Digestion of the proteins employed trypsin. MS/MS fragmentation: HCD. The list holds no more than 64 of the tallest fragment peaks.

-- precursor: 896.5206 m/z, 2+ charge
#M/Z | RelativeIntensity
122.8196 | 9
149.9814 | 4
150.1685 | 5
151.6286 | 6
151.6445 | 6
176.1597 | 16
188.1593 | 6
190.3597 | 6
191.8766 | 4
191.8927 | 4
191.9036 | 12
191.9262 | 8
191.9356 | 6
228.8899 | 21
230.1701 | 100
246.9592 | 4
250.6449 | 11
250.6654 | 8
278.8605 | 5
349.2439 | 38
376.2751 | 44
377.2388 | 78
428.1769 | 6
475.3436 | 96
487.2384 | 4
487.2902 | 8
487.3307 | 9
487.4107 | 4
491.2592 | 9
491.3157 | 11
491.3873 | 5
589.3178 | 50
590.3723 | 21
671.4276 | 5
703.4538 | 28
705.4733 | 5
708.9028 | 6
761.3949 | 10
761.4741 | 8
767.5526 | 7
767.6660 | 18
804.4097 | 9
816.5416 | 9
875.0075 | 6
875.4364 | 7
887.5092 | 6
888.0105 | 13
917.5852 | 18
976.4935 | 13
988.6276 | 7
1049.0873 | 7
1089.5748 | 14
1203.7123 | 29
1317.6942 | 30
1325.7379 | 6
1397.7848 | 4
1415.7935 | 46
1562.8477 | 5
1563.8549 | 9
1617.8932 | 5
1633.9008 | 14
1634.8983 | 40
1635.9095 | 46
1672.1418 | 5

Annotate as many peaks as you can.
{"376.2751": "y1 +K[TMT6plex]", "475.3436": "y2 +V", "590.3723": "y3 +D", "703.4538": "y4 +L", "816.5416": "y5 +I", "917.5852": "y6 +T", "988.6276": "y7 +A", "1203.7123": "y9 +SQ", "1415.7935": "y11 +PD", "377.2388": "b1 +[TMT6plex]-F", "589.3178": "b3 +PD", "804.4097": "b5 +SQ", "976.4935": "b7 +AT", "1089.5748": "b8 +I", "1317.6942": "b10 +LD", "1397.7848": "y11-18", "349.2439": "a1", "887.5092": "p-18^2", "888.0105": "p-17^2", "428.1769": "internal PDSQ", "230.1701": "tag ion"}

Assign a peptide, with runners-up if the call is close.
  [TMT6plex]-FPDSQATILDVK[TMT6plex] 99%

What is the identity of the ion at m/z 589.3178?
It is b3 at m/z 589.3178: the first 3 residues (FPD), charge 1+.